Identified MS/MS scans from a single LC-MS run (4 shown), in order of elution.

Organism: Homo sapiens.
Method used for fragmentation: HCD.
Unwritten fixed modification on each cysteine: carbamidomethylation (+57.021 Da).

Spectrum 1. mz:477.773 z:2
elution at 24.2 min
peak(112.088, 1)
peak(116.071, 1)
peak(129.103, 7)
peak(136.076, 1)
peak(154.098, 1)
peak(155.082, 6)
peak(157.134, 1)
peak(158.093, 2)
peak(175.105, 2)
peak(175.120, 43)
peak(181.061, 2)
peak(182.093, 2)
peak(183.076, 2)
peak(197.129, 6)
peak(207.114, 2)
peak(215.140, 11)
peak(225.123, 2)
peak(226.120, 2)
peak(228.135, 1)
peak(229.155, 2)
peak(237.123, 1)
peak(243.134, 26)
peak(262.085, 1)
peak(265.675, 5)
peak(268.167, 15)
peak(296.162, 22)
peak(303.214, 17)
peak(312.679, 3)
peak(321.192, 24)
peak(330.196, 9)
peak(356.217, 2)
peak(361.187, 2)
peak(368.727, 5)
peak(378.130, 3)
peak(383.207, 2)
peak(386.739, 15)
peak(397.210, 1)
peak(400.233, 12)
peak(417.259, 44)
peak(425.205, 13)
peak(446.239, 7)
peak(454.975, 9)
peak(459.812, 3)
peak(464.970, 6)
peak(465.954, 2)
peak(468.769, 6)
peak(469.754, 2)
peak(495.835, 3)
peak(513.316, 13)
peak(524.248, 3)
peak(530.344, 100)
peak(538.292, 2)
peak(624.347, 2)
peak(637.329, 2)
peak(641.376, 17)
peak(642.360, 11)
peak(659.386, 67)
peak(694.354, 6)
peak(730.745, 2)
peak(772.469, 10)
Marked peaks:
y1: 175.120
y2: 303.214
y3: 417.259
y4: 530.344
y4 2+: 265.675
y5: 659.386
y5 2+: 330.196
y6: 772.469
y6 2+: 386.739
b2: 183.076
b3: 296.162
b4: 425.205
b5: 538.292
y1-NH3: 158.093
y3-NH3: 400.233
y4-NH3: 513.316
y5-H2O: 641.376
y5-NH3: 642.360
y5-H2O 2+: 321.192
a2: 155.082
a3: 268.167
a4: 397.210
precursor-H2O 2+: 468.769
LE-CO internal: 215.140
LE-H2O internal: 225.123
LN internal: 228.135
LE internal: 243.134
LEL internal: 356.217
immonium R-NH3: 112.088
ID: [-17.0265]-QALELNKR
Probability correct: 99%
PTMs: cyclisation to pyroglutamate on the N-terminus
Formula: C41H71N13O13
Source protein: E3 ubiquitin-protein ligase BRE1B (RNF40, O75150)

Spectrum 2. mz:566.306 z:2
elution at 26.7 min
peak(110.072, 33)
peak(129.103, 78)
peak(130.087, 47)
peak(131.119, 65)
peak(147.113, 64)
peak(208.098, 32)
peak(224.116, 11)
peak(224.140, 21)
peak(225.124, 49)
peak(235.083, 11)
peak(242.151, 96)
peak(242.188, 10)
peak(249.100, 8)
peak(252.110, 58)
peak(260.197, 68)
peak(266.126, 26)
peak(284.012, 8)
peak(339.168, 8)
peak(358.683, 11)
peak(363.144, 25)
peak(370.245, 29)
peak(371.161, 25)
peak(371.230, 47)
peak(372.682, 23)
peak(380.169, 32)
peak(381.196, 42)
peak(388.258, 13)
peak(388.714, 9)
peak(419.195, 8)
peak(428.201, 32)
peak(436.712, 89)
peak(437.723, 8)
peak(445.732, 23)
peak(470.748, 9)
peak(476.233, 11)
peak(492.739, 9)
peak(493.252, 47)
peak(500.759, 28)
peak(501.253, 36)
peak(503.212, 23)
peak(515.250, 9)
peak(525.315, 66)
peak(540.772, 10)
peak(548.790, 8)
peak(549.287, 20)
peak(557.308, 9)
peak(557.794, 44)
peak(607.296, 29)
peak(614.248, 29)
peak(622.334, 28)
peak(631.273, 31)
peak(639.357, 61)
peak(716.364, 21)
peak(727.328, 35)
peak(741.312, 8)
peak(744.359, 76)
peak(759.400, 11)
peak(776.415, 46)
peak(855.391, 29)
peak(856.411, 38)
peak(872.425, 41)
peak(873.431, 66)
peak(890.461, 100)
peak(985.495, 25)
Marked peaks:
y1: 147.113
y2: 260.197
y3: 388.258
y4: 525.315
y5: 639.357
y6: 776.415
y6 2+: 388.714
y7: 890.461
y7 2+: 445.732
b2: 242.151
b4: 493.252
b5: 607.296
b6: 744.359
b6 2+: 372.682
b7: 872.425
b7 2+: 436.712
b8: 985.495
y1-H2O: 129.103
y1-NH3: 130.087
y2-H2O: 242.188
y3-H2O: 370.245
y3-NH3: 371.230
y5-NH3: 622.334
y6-NH3: 759.400
y7-NH3: 873.431
y8-NH3 2+: 501.253
b2-H2O: 224.140
b2-NH3: 225.124
b3-NH3: 339.168
b4-NH3: 476.233
b6-NH3: 727.328
b7-NH3: 855.391
b7-NH3 2+: 428.201
a6: 716.364
precursor-H2O 2+: 557.308
precursor-NH3 2+: 557.794
NH-CO internal: 224.116
NH internal: 252.110
HQ internal: 266.126
QNH internal: 380.169
NHNH internal: 503.212
immonium H: 110.072
ID: LQNHNHQLK
Probability correct: 99%
PTMs: none
Formula: C48H78N18O14

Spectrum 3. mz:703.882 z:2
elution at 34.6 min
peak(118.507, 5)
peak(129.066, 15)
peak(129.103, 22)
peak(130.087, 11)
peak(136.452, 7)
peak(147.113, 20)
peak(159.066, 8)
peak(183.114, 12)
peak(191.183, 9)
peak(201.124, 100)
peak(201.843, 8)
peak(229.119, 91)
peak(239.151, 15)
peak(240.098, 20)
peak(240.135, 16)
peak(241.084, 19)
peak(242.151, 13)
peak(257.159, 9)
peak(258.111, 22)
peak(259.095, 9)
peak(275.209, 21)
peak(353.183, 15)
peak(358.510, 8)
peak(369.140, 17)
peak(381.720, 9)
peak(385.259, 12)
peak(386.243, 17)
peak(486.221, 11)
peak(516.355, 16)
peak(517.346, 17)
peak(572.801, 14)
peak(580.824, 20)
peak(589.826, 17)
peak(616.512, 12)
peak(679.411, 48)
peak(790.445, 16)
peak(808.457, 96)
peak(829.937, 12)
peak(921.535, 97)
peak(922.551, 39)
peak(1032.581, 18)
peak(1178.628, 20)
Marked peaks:
y1: 147.113
y2: 275.209
y4: 516.355
y5: 679.411
y6: 808.457
y7: 921.535
y9 2+: 589.826
b2: 229.119
b4: 486.221
y1-H2O: 129.103
y1-NH3: 130.087
y3-H2O: 385.259
y3-NH3: 386.243
y6-H2O: 790.445
y8-NH3: 1032.581
y9-H2O 2+: 580.824
a2: 201.124
EQ-H2O internal: 240.098
EE-H2O internal: 241.084
QI internal: 242.151
QK internal: 257.159
EQ internal: 258.111
EE internal: 259.095
ID: VEEQIEYLQKK
Probability correct: 99%
PTMs: none
Formula: C63H103N15O21
Source protein: E3 ubiquitin-protein ligase BRE1A (RNF20, Q5VTR2)

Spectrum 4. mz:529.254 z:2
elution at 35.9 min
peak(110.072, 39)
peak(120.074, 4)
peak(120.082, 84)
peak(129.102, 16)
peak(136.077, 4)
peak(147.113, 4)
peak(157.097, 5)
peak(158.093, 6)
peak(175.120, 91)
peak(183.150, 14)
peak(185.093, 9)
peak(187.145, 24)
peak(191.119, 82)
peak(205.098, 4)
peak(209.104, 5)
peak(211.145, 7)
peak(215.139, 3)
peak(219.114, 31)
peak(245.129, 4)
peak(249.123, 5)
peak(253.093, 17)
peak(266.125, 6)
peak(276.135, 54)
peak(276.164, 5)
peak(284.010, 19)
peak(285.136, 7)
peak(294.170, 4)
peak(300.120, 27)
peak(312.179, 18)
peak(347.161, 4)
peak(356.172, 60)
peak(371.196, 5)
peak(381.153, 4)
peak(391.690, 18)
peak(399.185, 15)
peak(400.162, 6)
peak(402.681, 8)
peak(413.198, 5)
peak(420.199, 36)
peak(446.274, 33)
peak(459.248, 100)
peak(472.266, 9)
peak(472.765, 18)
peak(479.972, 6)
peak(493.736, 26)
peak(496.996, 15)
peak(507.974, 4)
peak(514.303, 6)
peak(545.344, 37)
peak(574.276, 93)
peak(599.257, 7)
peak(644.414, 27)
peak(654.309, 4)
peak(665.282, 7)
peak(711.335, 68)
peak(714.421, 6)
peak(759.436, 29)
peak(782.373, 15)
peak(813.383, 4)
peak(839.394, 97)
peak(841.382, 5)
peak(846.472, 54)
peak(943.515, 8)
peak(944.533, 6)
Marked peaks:
y1: 175.120
y2: 312.179
y3: 459.248
y4: 574.276
y5: 711.335
y5 2+: 356.172
y6: 782.373
y6 2+: 391.690
y7: 839.394
y7 2+: 420.199
y8 2+: 493.736
b2: 219.114
b3: 276.135
b6: 599.257
y1-NH3: 158.093
y2-H2O: 294.170
a2: 191.119
FG internal: 205.098
AH internal: 209.104
HD internal: 253.093
GAH internal: 266.125
FH internal: 285.136
GAHD internal: 381.153
HDF internal: 400.162
FGAH internal: 413.198
immonium H: 110.072
immonium F: 120.082
ID: AFGAHDFHR
Probability correct: 99%
PTMs: none
Formula: C48H64N16O12
Source protein: E3 ubiquitin-protein ligase BRE1B (RNF40, O75150)